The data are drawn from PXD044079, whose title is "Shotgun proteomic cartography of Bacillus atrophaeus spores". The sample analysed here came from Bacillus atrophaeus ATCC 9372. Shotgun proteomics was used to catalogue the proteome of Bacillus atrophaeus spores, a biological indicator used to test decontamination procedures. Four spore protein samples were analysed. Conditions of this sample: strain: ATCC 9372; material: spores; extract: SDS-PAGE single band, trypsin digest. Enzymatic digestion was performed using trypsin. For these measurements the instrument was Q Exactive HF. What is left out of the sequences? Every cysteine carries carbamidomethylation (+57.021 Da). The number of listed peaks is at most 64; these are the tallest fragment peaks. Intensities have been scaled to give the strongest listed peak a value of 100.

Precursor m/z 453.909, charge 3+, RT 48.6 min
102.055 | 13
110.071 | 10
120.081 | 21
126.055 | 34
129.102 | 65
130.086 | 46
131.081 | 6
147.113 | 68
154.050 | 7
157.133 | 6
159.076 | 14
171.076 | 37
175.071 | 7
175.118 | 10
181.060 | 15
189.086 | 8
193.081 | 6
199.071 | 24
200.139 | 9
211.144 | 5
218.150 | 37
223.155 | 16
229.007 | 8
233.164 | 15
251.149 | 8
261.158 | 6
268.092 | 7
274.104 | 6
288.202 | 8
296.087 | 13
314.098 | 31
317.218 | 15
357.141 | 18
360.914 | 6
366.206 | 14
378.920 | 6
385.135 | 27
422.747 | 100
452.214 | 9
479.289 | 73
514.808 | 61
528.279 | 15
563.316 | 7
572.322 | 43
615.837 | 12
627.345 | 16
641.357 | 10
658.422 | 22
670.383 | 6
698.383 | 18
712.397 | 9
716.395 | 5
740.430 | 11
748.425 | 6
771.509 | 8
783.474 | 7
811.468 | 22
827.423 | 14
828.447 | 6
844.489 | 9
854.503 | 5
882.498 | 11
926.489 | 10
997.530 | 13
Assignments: 147.113 (y1), 218.150 (y2), 317.218 (y3), 366.206 (y6^2), 844.489 (y7), 422.747 (y7^2), 479.289 (y8^2), 514.808 (y9^2), 572.322 (y10^2), 615.837 (y11^2), 129.102 (y1-H2O), 130.086 (y1-NH3), 200.139 (y2-H2O), 563.316 (y10-H2O^2), 199.071 (b2-H2O), 314.098 (b3-H2O), 385.135 (b4-H2O), 102.055 (a1), 189.086 (a2), 274.104 (int SDA), 528.279 (int LREE)
Shortlist: {"ESDAILREEVAK": 0.99}
Explained intensity: 58%
Bond coverage: 9 of 11
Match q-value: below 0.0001
Organism: Bacillus atrophaeus